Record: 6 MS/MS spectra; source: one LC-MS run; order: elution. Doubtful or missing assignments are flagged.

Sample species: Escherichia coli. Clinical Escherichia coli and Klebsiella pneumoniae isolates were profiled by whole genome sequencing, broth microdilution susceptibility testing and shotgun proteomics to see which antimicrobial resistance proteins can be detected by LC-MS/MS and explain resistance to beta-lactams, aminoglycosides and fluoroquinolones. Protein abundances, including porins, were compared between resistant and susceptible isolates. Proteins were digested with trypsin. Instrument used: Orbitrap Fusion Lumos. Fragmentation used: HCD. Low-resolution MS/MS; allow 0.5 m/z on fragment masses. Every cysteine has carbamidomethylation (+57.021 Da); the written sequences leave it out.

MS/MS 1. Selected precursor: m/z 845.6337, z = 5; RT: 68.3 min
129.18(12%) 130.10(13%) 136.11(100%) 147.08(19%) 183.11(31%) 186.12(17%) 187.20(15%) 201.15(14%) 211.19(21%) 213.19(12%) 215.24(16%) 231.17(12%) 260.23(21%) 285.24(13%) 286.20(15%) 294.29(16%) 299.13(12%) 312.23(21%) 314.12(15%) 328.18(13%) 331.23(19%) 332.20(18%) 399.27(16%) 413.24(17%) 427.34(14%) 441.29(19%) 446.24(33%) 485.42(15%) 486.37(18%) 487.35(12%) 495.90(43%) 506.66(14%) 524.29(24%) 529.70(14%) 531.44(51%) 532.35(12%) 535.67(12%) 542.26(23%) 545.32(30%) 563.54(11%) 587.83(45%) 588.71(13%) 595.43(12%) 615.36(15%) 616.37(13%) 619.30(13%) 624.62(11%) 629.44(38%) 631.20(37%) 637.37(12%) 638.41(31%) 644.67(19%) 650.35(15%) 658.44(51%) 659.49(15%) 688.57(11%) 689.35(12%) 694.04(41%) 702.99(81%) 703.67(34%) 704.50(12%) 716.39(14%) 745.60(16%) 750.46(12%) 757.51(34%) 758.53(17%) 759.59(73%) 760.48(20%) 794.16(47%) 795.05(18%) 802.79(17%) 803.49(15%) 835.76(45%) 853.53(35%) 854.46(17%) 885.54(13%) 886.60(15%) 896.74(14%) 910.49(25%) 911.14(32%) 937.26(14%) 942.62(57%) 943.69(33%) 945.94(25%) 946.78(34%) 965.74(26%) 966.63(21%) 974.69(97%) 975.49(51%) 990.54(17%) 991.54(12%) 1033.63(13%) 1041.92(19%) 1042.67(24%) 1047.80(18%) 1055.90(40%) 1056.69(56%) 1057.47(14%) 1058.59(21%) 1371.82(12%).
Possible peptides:
- RISEETHHALTELSTNAGYPITETLSGSGDLGQVLVDAIK with an M+1 precursor, low
- RISEETHHALTELSTNAGYPITETLSGSGDLGQ(deam)VLVDAIK, very low
- RISEETHHALTELSTN(deam)AGYPITETLSGSGDLGQVLVDAIK, very low
Protein: Universal stress protein A (uspA, P0AED2); Protein's organism: Escherichia coli; Neutral mass: 4223.132 Da (M+1 peak)
Identified fragments for the leading candidate: y1 = 147.08, y2 = 260.23, y3 = 331.23, y4 = 446.24, y5 = 545.32, y6 = 658.44, y7 = 757.51, y8 = 885.54, y9 = 942.62, y14 = 1371.82, b4 = 486.37, b5 = 615.36, b6 = 716.39, b7 2+ = 427.34, b8 = 990.54, b8 2+ = 495.90, b9 2+ = 531.44, b10 2+ = 587.83, b11 2+ = 638.41, b12 2+ = 702.99, b13 2+ = 759.59, b16 2+ = 910.49, b18 2+ = 974.69, y1-NH3 = 130.10, a1 or y1-H2O = 129.18, b7 or b15 2+ = 853.53, Y immonium = 136.11, y6 13C = 659.49, y7 13C = 758.53, y9 13C = 943.69, b8 13C = 991.54

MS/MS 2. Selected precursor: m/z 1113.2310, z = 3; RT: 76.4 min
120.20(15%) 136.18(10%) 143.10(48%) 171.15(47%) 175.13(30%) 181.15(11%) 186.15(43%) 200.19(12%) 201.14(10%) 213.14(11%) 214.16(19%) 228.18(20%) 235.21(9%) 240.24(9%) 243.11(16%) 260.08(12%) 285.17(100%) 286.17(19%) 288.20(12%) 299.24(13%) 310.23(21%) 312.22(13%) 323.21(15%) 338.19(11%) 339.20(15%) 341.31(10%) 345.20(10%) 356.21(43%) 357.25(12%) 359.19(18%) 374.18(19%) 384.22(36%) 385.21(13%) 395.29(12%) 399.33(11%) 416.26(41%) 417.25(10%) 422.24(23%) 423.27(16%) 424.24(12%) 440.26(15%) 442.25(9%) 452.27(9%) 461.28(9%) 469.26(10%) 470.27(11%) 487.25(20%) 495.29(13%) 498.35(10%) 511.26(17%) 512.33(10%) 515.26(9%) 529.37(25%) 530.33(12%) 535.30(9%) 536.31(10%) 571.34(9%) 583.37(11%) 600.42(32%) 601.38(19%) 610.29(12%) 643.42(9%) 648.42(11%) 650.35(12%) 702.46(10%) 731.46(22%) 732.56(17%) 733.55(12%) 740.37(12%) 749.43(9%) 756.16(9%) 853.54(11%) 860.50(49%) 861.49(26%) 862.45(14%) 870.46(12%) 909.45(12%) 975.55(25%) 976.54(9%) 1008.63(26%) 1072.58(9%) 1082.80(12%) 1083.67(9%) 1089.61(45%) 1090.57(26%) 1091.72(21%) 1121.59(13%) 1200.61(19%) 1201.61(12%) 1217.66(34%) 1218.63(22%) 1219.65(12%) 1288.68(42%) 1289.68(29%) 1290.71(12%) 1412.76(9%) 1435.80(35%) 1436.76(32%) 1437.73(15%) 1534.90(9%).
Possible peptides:
- GLNVMQNLLTAHPDVQAVFAQNDEMALGALR with an M+1 precursor, moderate
Neutral mass: 3336.671 Da (M+1 peak)
Identified fragments: y1 = 175.13, y2 = 288.20, y3 = 359.19, y4 = 416.26, y5 = 529.37, y6 = 600.42, y7 = 731.46, y8 = 860.50, y9 = 975.55, y10 = 1089.61, y11 = 1217.66, y12 = 1288.68, y13 = 1435.80, y14 = 1534.90, b2 = 171.15, b3 = 285.17, b4 = 384.22, b5 = 515.26, b6 = 643.42, b8 = 870.46, y3-H2O = 341.31, y6-NH3 = 583.37, y10-NH3 = 1072.58, y11-NH3 = 1200.61, b7-NH3 = 740.37, a2 = 143.10, a4 = 356.21, a5 = 487.25, F immonium = 120.20, b4 13C = 385.21, y4 13C = 417.25, y5 13C = 530.33, y8 13C = 861.49, y9 13C = 976.54, y10 13C = 1090.57, y11-NH3 13C = 1201.61, y11 13C = 1218.63, y12 13C = 1289.68, y13 13C = 1436.76

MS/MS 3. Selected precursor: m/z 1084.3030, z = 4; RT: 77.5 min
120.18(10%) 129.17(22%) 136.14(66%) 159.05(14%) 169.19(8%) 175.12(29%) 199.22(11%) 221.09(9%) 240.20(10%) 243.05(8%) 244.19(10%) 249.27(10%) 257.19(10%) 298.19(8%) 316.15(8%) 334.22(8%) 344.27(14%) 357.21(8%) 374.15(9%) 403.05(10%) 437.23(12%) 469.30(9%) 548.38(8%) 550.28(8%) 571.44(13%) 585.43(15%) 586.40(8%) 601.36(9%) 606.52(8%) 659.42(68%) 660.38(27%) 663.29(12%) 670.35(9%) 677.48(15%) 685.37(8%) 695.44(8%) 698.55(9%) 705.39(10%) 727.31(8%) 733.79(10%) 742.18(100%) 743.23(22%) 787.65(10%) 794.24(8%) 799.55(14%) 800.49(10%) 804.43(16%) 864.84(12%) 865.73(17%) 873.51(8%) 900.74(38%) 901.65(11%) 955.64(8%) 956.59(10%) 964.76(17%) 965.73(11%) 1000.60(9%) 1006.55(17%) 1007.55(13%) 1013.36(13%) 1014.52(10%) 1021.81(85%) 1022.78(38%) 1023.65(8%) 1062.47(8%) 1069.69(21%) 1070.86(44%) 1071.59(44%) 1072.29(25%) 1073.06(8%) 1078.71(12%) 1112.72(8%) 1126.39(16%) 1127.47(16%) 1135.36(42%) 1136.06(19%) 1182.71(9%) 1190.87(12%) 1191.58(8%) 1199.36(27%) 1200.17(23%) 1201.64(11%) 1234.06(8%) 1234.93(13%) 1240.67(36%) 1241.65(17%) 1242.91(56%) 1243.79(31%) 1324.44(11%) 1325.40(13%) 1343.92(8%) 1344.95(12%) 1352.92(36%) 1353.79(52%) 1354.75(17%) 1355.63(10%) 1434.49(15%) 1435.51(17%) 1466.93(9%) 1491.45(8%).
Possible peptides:
- KQFGPFVSDYAILYGYSQQVNQAMDSGLRPVVDSVNAIR with an M+1 precursor, low
- KQFGPFVSDYAILYGYSQQVN(deam)QAMDSGLRPVVDSVNAIR, very low
- KQFGPFVSDYAILYGYSQQVNQ(deam)AMDSGLRPVVDSVNAIR, very low
Neutral mass: 4333.183 Da (M+1 peak)
Identified fragments for the leading candidate: y1 = 175.12, y6 = 659.42, y10 = 1069.69, y13 2+ = 698.55, y14 2+ = 742.18, y15 2+ = 799.55, y17 2+ = 900.74, y18 2+ = 964.76, y19 2+ = 1021.81, y20 2+ = 1070.86, y21 2+ = 1135.36, y22 2+ = 1199.36, y23 2+ = 1242.91, y24 2+ = 1324.44, y25 2+ = 1352.92, y26 2+ = 1434.49, b2 = 257.19, b2 2+ = 129.17, b6 = 705.39, b7 = 804.43, b7 2+ = 403.05, b9 = 1006.55, b10 2+ = 585.43, b11 = 1240.67, b12 = 1353.79, b13 = 1466.93, y25-H2O 2+ = 1343.92, b2-NH3 = 240.20, b12 2+ or a6 = 677.48, F immonium = 120.18, Y immonium = 136.14, y6 13C = 660.38, b9 13C = 1007.55, b11 13C = 1241.65, b12 13C = 1354.75

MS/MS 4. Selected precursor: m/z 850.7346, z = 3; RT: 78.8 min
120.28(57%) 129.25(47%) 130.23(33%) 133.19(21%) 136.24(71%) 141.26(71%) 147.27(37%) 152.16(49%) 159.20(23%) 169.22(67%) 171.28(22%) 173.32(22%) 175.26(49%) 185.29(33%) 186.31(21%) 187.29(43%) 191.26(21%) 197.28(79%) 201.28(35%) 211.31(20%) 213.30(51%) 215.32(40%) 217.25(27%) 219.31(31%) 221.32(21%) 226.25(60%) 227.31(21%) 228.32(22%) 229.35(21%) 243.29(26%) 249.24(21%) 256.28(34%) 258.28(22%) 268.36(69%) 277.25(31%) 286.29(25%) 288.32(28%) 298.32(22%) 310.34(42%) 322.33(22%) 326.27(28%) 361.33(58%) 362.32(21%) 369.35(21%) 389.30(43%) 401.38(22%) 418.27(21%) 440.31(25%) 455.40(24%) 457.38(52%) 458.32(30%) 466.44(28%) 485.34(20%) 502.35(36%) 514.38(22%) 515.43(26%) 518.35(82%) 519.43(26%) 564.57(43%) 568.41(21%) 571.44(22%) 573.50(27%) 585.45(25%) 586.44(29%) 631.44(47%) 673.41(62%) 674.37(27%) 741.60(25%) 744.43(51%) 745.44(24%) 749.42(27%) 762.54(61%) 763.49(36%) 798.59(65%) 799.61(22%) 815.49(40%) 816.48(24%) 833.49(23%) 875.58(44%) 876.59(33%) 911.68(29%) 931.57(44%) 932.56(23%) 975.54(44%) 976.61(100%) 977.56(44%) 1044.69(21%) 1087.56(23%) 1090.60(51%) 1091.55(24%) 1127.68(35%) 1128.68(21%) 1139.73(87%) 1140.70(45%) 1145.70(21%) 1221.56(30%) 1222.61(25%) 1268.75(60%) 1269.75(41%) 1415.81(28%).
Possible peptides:
- (+26)-AAGYELGKDITLAMDCAASEFYK, high
Share of listed intensity explained: 36%; Protein: Enolase (eno, P0A6Q1); Protein's organism: Escherichia coli; Neutral mass: 2549.182 Da; Order taken from the database: A1-A2, G7-D9, L12-A13
Identified fragments: y1 = 147.27, y2 = 310.34, y3 = 457.38, y4 = 586.44, y5 = 673.41, y6 = 744.43, y7 = 815.49, y8 = 975.54, y9 = 1090.60, y10 = 1221.56, b2 = 169.22, b3 = 226.25, b4 = 389.30, b5 = 518.35, b6 = 631.44, b9 = 931.57, b9 2+ = 466.44, b10 = 1044.69, b11 = 1145.70, b11 2+ = 573.50, y1-H2O = 129.25, y3-NH3 = 440.31, y4-H2O = 568.41, a2 = 141.26, F immonium = 120.28, Y immonium = 136.24, b5 13C = 519.43, y5 13C = 674.37, y6 13C = 745.44, b9 13C = 932.56, y9 13C = 1091.55, y10 13C = 1222.61

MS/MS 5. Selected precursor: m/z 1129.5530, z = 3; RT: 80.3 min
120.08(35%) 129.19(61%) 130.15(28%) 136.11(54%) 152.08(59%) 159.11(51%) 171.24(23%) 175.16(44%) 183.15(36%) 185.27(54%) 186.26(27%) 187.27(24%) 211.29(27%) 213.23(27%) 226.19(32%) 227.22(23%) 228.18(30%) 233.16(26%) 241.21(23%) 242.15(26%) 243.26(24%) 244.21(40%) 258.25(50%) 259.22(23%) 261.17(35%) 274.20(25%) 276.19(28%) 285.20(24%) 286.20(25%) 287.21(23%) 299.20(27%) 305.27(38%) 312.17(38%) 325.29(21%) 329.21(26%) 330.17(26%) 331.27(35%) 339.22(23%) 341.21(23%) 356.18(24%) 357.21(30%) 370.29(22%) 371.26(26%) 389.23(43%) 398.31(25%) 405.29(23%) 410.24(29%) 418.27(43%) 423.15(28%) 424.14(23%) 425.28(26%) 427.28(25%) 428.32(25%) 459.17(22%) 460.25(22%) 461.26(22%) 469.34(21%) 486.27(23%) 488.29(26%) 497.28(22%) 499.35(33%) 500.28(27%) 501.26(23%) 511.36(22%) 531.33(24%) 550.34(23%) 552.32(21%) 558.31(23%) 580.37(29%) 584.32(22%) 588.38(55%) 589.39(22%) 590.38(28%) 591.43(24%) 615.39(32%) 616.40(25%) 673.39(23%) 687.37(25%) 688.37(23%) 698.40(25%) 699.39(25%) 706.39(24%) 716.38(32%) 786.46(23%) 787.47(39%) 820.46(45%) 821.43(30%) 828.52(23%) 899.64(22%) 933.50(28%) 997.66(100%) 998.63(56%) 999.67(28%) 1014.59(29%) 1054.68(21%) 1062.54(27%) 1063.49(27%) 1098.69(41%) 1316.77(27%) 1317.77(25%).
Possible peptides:
- KMDAFIQYGIVAGVQAMQDSGLEITEENATR with an M+1 precursor, high
Share of listed intensity explained: 25%; Protein: 3-oxoacyl-[acyl-carrier-protein] synthase 2 (fabF, P0AAI7); Protein's organism: Escherichia coli; Neutral mass: 3385.637 Da (M+1 peak); Order taken from the database: K1-I6, Q7-Y8, V11-G21, T25-E26, N28-A29
Identified fragments: y1 = 175.16, y2 = 276.19, y4 = 461.26, y5 = 590.38, y7 = 820.46, y8 = 933.50, y9 = 1062.54, y10 2+ = 588.38, b6 = 706.39, b8 = 997.66, b8 2+ = 499.35, b9 = 1054.68, b10 2+ = 584.32, y3-H2O = 329.21, b2-H2O = 242.15, b3-H2O = 357.21, b4-H2O = 428.32, F immonium = 120.08, Y immonium = 136.11, y7 13C = 821.43, b8 13C = 998.63

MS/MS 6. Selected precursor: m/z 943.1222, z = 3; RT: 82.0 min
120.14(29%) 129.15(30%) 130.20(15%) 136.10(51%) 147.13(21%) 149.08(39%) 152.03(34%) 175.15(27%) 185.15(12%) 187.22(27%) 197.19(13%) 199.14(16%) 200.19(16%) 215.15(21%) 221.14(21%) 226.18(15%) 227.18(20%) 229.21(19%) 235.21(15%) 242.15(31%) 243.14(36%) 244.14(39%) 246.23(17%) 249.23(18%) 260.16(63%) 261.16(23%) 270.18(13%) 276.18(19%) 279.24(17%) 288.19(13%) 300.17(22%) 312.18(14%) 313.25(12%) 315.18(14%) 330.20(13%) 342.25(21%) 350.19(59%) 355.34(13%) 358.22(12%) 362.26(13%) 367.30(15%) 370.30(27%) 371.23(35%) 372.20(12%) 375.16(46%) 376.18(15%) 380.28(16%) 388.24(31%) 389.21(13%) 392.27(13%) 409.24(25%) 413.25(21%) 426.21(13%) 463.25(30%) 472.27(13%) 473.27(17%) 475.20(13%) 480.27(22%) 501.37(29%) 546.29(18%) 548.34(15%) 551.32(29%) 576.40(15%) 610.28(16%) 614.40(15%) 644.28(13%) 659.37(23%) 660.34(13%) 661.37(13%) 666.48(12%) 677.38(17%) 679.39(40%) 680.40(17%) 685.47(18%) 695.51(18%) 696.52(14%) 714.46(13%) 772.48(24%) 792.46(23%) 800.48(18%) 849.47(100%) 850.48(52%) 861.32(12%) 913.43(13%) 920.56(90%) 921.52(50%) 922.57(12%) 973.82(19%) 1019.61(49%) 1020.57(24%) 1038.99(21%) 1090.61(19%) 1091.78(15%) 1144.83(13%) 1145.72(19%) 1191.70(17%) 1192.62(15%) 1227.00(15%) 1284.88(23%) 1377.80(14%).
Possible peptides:
- MQ(deam)DYTLEAEEGRDMMLLDALIQLK, moderate
- MQDYTLEAEEGR(cit)DMMLLDALIQLK, very low
Localization is not certain.
Neutral mass: 2826.345 Da
Identified fragments for the leading candidate: y1 = 147.13, y2 = 260.16, y3 = 388.24, y4 = 501.37, y5 = 614.40, y6 = 685.47, y7 = 800.48, y8 = 913.43, y17 2+ = 973.82, y21 2+ = 1227.00, y2-H2O = 242.15, y3-NH3 = 371.23, b2-NH3 = 244.14, b2-H2O or y2-NH3 = 243.14, Y immonium = 136.10, y3-NH3 13C = 372.20